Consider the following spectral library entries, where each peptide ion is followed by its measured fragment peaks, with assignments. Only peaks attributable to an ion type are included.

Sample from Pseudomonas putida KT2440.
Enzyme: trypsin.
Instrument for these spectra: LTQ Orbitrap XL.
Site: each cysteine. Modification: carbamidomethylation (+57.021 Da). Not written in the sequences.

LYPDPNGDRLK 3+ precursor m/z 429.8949
- 129.102 (100) y1-H2O
- 130.086 (59) y1-NH3
- 136.075 (999) imm Y
- 147.112 (79) y1
- 185.091 (251) int. PD-CO
- 213.086 (314) int. PD
- 249.159 (576) a2
- 277.153 (37) b2
- 337.847 (18) y9+++
- 391.218 (16) y7-H2O++
- 391.714 (36) y7-NH3++
- 400.224 (858) y7++
- 457.739 (68) y8++
- 506.265 (155) y9++
- 588.341 (34) y5
- 702.387 (94) y6
- 799.440 (466) y7
- 914.466 (54) y8
ID confidence: very strong

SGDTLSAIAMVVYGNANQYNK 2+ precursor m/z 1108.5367
- 614.278 (364) b7-H2O
- 632.284 (170) b7
- 666.311 (131) y5
- 727.359 (62) b8-H2O
- 745.377 (152) b8
- 798.394 (59) b9-H2O
- 816.406 (157) b9
- 851.400 (67) y7
- 908.419 (683) y8
- 947.444 (61) b10
- 1071.484 (922) y9
- 1170.552 (967) y10
- 1269.627 (662) y11
- 1400.670 (672) y12
- 1471.698 (999) y13
- 1584.792 (278) y14
- 1742.849 (146) y16
ID confidence: very strong

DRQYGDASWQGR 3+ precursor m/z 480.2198
- 136.076 (543) imm Y
- 159.091 (788) imm W
- 175.118 (242) y1
- 232.141 (298) y2
- 343.172 (200) y3-NH3
- 360.197 (859) y3
- 400.192 (251) b3
- 546.276 (868) y4
- 563.258 (218) b4
- 620.278 (211) b5
- 633.310 (659) y5
- 704.350 (77) y6
- 735.304 (999) b6
- 806.342 (259) b7
- 875.369 (35) b8-H2O
- 893.367 (85) b8
ID confidence: very strong